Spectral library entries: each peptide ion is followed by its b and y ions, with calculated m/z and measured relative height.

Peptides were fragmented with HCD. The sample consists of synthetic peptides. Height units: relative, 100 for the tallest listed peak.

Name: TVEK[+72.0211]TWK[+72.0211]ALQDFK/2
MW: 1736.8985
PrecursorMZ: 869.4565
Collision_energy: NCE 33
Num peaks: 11
147.113 100 y1
201.123 76 b2
294.181 65 y2
330.166 51 b3
409.208 23 y3
537.267 33 y4
650.351 32 y5
721.388 49 y6
921.504 67 y7
1107.583 52 y8
1208.631 81 y9

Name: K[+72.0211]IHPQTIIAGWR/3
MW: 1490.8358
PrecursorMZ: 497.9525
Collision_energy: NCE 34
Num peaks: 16
175.119 30 y1
314.207 4 b2
338.692 9 b5^2+
361.198 6 y2
389.216 6 b6^2+
418.220 42 y3
451.266 46 b3
489.257 100 y4
602.341 88 y5
676.378 20 b5
715.425 11 y6
777.425 37 b6
816.473 10 y7
890.509 17 b7
1003.594 4 b8
1041.584 2 y9

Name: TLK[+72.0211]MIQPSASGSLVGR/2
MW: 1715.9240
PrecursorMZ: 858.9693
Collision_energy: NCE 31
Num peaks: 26
175.119 10 y1
215.139 6 b2
232.140 10 y2
331.209 6 y3
415.255 49 b3
444.293 1 y4
465.754 1 y10^2+
486.265 1 b8^2+
531.325 1 y5
546.296 24 b4
586.325 4 y12^2+
588.346 2 y6
637.326 1 b12^2+
651.845 2 y13^2+
659.380 9 b5
675.378 6 y7
746.416 3 y8
833.448 7 y9
930.500 100 y10
971.523 1 b8
1042.560 2 b9
1058.559 42 y11
1171.643 23 y12
1186.614 2 b11
1302.683 11 y13
1502.800 2 y14

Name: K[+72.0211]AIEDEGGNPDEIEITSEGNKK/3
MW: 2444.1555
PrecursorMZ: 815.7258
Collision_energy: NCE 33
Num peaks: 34
147.113 11 y1
272.160 100 b2
275.208 9 y2
385.245 83 b3
389.251 3 y3
446.272 22 y4
503.264 5 y9^2+
514.287 16 b4
575.315 14 y5
629.314 16 b5
662.347 40 y6
664.286 7 b12^2+
681.841 4 y12^2+
730.367 44 y13^2+
758.357 6 b6
763.394 91 y7
787.389 8 y14^2+
844.410 17 y16^2+
872.400 6 b8
876.479 53 y8
908.932 11 y17^2+
966.445 22 y18^2+
986.443 38 b9
1005.521 100 y9
1030.966 19 y19^2+
1087.508 16 y20^2+
1118.605 37 y10
1123.027 5 y21^2+
1198.522 6 b11
1247.648 33 y11
1327.565 11 b12
1362.675 17 y12
1459.728 78 y13
1687.813 4 y16

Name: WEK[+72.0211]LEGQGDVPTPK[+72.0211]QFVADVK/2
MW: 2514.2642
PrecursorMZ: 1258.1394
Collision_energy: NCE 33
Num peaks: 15
147.113 28 y1
246.181 43 y2
316.129 13 b2
361.208 15 y3
432.245 32 y4
516.245 100 b3
531.314 29 y5
629.329 21 b4
678.382 23 y6
758.372 11 b5
806.441 17 y7
1103.609 59 y9
1301.710 85 y11
1400.778 13 y12
1572.827 19 y14

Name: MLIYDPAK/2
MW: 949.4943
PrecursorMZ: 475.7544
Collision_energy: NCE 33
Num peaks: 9
147.113 14 y1
218.150 9 y2
245.132 22 b2
315.203 100 y3
358.216 2 b3
430.230 15 y4
593.293 25 y5
706.377 37 y6
819.461 13 y7

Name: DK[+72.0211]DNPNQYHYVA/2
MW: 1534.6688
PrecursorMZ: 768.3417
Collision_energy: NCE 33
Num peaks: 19
189.123 6 y2
316.150 100 b2
352.187 3 y3
431.177 72 b3
489.246 44 y4
496.235 7 y8^2+
545.220 14 b4
592.752 5 b9^2+
642.273 4 b5
652.309 15 y5
674.284 3 b10^2+
780.367 6 y6
884.374 5 b7
894.410 13 y7
991.463 70 y8
1047.438 4 b8
1105.506 21 y9
1184.497 4 b9
1220.533 29 y10

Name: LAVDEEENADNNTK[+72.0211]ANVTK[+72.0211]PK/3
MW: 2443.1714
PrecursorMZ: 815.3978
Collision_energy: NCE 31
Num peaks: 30
147.113 9 y1
185.128 63 b2
244.166 100 y2
284.197 10 b3
379.724 2 y6^2+
399.224 14 b4
444.282 30 y3
528.266 5 b5
545.329 34 y4
565.824 1 y9^2+
644.398 22 y5
657.309 10 b6
758.441 28 y6
808.358 3 b14^2+
829.478 72 y7
900.395 7 b8
971.432 6 b9
1029.594 22 y8
1086.459 9 b10
1130.532 1 y19^2+
1130.642 7 y9
1149.540 1 b20^2+
1200.501 1 b11
1244.684 1 y10
1314.544 3 b12
1358.727 1 y11
1415.592 10 b13
1473.754 1 y12
1544.792 1 y13
1615.708 1 b14

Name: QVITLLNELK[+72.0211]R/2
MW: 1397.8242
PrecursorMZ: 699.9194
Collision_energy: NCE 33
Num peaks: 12
175.119 48 y1
228.134 61 b2
341.218 12 b3
375.235 8 y2
442.266 8 b4
488.319 14 y3
617.362 12 y4
731.405 67 y5
844.489 92 y6
957.573 44 y7
1058.620 100 y8
1171.704 97 y9

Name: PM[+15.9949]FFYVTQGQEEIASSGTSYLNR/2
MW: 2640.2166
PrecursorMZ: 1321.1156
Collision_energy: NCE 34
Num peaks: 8
175.119 100 y1
245.095 23 b2
392.164 16 b3
702.296 19 b5
897.442 16 y8
984.474 26 y9
1055.512 18 y10
1840.867 21 y17

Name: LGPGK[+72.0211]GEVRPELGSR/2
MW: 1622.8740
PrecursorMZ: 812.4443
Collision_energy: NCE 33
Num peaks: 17
171.113 9 b2
175.119 65 y1
319.172 15 y3
432.257 84 y4
457.264 32 y8^2+
525.303 23 b5
550.296 14 y10^2+
650.354 13 y11^2+
658.352 100 y6
711.367 12 b7
727.392 46 y13^2+
755.902 36 y14^2+
913.521 34 y8
966.537 36 b9
1099.585 14 y10
1192.632 76 b11
1449.770 25 b14

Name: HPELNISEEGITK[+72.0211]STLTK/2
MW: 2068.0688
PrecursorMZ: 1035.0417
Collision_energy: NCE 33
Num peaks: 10
147.113 12 y1
235.119 100 b2
248.160 12 y2
361.245 5 y3
364.162 3 b3
462.292 4 y4
549.324 4 y5
704.373 3 b6
749.440 3 y6
850.488 5 y7

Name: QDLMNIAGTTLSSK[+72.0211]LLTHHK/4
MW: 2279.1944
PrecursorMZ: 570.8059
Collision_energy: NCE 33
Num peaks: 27
147.113 10 y1
244.093 19 b2
284.172 35 y2
357.177 52 b3
374.727 1 y6^2+
421.231 26 y3
474.785 4 y7^2+
488.217 22 b4
518.301 9 y8^2+
522.278 40 y4
561.817 33 y9^2+
602.260 100 b5
618.359 39 y10^2+
635.362 33 y5
668.883 35 y11^2+
715.344 27 b6
719.407 16 y12^2+
747.917 88 y13^2+
783.436 39 y14^2+
786.381 2 b7
839.978 1 y15^2+
930.493 5 b17^2+
948.562 21 y7
1035.595 38 y8
1122.627 83 y9
1235.711 15 y10
1336.758 8 y11

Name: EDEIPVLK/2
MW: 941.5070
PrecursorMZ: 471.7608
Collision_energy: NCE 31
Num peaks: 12
147.113 20 y1
228.663 5 y4^2+
245.077 11 b2
260.197 35 y2
359.265 5 y3
374.119 7 b3
456.318 100 y4
487.203 2 b4
569.402 8 y5
698.445 5 y6
796.409 1 b7
813.472 3 y7